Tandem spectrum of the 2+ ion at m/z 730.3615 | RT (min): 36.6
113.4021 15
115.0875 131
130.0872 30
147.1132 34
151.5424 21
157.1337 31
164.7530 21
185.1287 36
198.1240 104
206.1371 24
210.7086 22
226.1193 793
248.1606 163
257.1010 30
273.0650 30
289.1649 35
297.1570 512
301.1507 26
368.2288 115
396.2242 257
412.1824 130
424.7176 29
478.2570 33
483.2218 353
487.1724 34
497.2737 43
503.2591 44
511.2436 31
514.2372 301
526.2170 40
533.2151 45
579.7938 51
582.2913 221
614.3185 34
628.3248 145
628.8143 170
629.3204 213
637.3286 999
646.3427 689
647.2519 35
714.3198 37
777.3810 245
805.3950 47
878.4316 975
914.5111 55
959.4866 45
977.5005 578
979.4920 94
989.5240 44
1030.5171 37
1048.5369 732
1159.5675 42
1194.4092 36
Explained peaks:
147.1132,y1
248.1606,y2
478.2570,y4
646.3427,y6
777.3810,y7
878.4316,y8
977.5005,y9
1048.5369,y10
637.3286,y12²⁺
412.1824,b4
483.2218,b5
582.2913,b6
130.0872,y1-NH3
629.3204,y6-NH3
959.4866,y9-H2O
1159.5675,y11-NH3
579.7938,y11-H2O²⁺
628.8143,y12-NH3²⁺
198.1240,internal PQ-CO
226.1193,internal PQ
297.1570,internal PQA
396.2242,internal PQAV
497.2737,internal PQAVT
Proposed peptide: ADPQAVTMPATETK (confident, 99%)
PTMs: none
Chemical formula: C61H102N16O23S
Precursor error: +4.1 ppm
Matched intensity: 82%
Backbone bonds with an ion: 9 of 13
Protein match: Melanoma-associated antigen D2 (MAGED2, Q9UNF1)
Observed mass: 1458.708 Da

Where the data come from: The specimen is from Homo sapiens. Acquired with HCD fragmentation.